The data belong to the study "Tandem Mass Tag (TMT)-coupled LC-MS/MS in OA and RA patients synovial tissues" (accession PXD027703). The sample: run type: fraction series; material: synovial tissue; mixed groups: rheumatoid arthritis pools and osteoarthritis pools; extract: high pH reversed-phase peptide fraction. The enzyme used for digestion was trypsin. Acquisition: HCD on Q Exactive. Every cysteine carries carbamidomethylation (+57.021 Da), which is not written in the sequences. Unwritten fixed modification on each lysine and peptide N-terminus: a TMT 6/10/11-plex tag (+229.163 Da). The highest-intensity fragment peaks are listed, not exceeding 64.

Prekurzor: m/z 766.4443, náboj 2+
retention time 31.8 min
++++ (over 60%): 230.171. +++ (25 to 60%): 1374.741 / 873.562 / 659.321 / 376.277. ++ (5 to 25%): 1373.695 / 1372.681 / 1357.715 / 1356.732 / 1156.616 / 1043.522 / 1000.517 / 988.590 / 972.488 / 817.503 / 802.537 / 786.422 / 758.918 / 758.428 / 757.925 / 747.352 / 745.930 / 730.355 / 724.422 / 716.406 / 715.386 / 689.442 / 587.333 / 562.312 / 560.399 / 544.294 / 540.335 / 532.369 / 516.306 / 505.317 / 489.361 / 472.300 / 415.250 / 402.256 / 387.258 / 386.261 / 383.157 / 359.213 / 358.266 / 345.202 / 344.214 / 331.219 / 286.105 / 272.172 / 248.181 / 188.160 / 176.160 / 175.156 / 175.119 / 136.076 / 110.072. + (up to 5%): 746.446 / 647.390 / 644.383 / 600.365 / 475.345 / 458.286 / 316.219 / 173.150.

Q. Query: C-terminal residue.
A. K (lysine).

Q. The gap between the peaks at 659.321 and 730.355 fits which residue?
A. The gap is 71.034, which matches alanine (A), residue mass 71.037.

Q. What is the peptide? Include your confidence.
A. NAEN(+0.98)AIEALK [firm, 99%]

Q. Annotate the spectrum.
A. 376.277 y1 | 489.361 y2 | 560.399 y3 | 689.442 y4 | 873.562 y6 | 988.590 y7 | 344.214 b1 | 415.250 b2 | 544.294 b3 | 659.321 b4 | 730.355 b5 | 972.488 b7 | 1043.522 b8 | 1156.616 b9 | 358.266 y1-H2O | 316.219 a1 | 387.258 a2 | 757.925 precursor-NH3²⁺ | 230.171 intact tag | 758.428 precursor-NH3²⁺+i

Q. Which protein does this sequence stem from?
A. Sarcoplasmic/endoplasmic reticulum calcium ATPase 1 (ATP2A1, O14983), residues 111 to 120 (shared; other genes: 1).

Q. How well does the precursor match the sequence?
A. With a calculated m/z of 766.4402, the error comes to +5.3 ppm.

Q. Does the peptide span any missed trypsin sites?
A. No site was missed.